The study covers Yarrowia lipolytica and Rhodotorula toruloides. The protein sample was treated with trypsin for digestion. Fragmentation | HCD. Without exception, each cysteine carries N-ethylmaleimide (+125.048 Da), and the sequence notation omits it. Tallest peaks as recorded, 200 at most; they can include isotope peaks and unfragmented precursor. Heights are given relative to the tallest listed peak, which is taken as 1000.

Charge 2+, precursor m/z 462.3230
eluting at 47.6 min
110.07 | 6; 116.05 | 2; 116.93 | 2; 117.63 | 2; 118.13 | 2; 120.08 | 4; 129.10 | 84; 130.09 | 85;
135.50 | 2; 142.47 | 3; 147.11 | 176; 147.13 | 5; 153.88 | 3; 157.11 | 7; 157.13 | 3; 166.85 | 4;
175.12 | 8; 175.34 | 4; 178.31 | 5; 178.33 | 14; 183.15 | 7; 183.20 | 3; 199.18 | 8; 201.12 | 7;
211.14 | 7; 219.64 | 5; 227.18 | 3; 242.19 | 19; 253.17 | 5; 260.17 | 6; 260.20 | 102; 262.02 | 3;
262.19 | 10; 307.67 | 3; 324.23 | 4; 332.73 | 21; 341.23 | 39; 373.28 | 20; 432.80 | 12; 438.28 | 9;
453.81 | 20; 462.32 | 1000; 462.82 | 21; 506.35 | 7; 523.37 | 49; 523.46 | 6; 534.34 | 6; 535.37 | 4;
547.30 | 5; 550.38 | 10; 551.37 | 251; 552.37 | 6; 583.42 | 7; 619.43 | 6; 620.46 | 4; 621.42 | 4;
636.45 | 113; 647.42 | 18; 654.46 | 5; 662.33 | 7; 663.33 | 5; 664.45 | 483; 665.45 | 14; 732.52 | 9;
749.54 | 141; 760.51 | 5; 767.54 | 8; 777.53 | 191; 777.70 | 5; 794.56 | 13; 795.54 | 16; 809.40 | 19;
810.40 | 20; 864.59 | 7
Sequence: RLAPILIK [99%]
Molecular formula: C44H82N12O9; Mass error: -1.4 ppm; Matched intensity: 91%; Bond coverage: 7 of 7; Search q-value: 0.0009; Observed mass: 922.631 Da
Assignments: y1 147.11, y2 260.20, y3 373.28, y5 583.42, y6 654.46, y7 767.54, b3 341.23, b4 438.28, b4^2 219.64, b5 551.37, b6 664.45, b6^2 332.73, b7 777.53, y1-H2O 129.10, y1-NH3 130.09, y2-H2O 242.19, b5-NH3 534.34, b6-NH3 647.42, b7-NH3 760.51, a5 523.37, a6 636.45, a7 749.54, precursor-NH3^2 453.81, precursor^2 462.32, internal PI-CO 183.15, internal IL-CO 199.18, internal PI 211.14, internal IL 227.18, precursor^2 M+1 462.82, b5 M+1 552.37, b6 M+1 665.45